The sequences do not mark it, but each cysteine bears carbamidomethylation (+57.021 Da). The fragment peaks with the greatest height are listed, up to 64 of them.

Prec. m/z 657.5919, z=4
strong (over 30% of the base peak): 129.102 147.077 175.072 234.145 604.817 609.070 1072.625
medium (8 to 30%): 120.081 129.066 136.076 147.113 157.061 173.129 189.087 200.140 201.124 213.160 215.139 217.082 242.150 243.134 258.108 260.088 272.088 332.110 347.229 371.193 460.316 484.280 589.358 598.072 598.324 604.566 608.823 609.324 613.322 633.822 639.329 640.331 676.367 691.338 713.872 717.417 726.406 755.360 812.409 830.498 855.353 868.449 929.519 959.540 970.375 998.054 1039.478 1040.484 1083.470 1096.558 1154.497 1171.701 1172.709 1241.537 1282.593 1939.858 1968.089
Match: SSDGSLSHEEDLAKVIELQEIISK, probability 0.90
Error: +1.8 ppm; Protein match: Liprin-alpha-1 (PPFIA1, Q13136); Residues: 238-261; Organism: Homo sapiens; Neutral mass: 2626.338 Da; Stretches of unproven order: D3-K14
Ions assigned: y1+ = 147.11, y2+ = 234.15, y3+ = 347.23, y4+ = 460.32, y5+ = 589.36, y6+ = 717.42, y7+ = 830.50, y8+ = 959.54, y9+ = 1072.63, y10+ = 1171.70, b2+ = 175.07, y1-H2O+ = 129.10, b2-H2O+ = 157.06, b3-H2O+ = 272.09, a2+ = 147.08, int. SDG = 260.09, int. ELQ = 371.19, int. IELQ = 484.28, y10+ iso1 = 1172.71

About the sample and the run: The sample was sourced from Homo sapiens. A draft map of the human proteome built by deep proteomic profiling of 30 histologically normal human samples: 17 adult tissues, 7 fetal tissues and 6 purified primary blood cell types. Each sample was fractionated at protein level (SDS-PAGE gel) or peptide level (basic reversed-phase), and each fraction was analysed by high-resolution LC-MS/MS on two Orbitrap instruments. The sample: clinical group: histologically normal; time: fetal; material: ovary; extract: basic reversed-phase peptide fractionation; method: basic reversed-phase fractionation, LTQ Orbitrap Elite; fraction: 11. The protein sample was treated with trypsin for digestion. The data were collected using HCD fragmentation.